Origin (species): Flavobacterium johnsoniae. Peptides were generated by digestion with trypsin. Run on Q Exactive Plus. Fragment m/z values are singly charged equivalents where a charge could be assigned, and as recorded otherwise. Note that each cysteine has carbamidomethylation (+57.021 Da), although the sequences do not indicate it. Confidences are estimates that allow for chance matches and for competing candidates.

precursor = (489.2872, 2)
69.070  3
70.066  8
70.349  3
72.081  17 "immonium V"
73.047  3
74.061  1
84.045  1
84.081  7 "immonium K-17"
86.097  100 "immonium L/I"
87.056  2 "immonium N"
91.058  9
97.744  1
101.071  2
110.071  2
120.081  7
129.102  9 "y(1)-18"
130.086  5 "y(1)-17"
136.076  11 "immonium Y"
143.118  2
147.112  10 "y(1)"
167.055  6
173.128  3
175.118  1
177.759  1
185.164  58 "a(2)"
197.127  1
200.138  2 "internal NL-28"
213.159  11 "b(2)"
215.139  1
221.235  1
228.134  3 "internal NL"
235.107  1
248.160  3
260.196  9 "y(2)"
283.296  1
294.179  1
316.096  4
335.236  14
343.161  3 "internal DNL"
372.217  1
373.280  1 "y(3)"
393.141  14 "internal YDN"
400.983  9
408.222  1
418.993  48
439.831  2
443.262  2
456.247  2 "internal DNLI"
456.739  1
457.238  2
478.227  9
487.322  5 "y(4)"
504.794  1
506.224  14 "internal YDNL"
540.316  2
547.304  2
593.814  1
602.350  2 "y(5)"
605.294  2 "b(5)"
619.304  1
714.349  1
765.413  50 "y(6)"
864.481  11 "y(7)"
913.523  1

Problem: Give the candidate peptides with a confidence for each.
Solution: IVYDNLIK - 99%